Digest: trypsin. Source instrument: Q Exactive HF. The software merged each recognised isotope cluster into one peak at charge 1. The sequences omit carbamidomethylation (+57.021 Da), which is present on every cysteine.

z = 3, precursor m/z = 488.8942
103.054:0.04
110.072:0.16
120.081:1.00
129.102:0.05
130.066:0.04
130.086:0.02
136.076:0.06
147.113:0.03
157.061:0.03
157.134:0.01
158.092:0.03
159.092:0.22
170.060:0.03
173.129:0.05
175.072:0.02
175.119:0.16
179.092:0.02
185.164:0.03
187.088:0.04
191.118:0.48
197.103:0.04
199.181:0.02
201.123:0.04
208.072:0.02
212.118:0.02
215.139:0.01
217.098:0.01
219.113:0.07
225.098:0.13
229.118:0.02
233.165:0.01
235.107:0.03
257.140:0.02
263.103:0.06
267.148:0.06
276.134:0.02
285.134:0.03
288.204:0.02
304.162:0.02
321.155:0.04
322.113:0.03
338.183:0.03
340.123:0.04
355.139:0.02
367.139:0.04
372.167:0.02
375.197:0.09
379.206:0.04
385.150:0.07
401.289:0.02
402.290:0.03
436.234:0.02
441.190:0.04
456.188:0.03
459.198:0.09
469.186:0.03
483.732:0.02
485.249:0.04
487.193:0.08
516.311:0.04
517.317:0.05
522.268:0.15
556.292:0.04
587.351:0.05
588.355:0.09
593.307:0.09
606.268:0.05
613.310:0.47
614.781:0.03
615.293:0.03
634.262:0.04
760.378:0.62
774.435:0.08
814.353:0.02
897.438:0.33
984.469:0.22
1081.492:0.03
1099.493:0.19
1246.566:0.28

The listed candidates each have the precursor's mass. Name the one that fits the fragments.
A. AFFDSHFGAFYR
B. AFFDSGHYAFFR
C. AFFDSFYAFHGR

Choice A (AFFDSHFGAFYR).

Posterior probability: 0.99
Peak identities: 175.119 is y1 +R, 338.183 is y2 +Y, 485.249 is y3 +F, 556.292 is y4 +A, 613.310 is y5 +G, 760.378 is y6 +F, 897.438 is y7 +H, 984.469 is y8 +S, 1099.493 is y9 +D, 1246.566 is y10 +F, 219.113 is b2 +AF, 158.092 is y1-NH3, 321.155 is y2-NH3, 483.732 is y8-H2O 2+, 1081.492 is y9-H2O, 614.781 is y10-H2O 2+, 191.118 is a2, 197.103 is SH-CO internal, 225.098 is SH internal, 235.107 is FD-CO internal, 257.140 is HF-CO internal, 263.103 is FD internal, 276.134 is FGA internal, 285.134 is HF internal, 322.113 is DSH-H2O internal, 340.123 is DSH internal, 372.167 is SHF internal, 487.193 is FDSH internal, 110.072 is imm. H, 120.081 is imm. F, 136.076 is imm. Y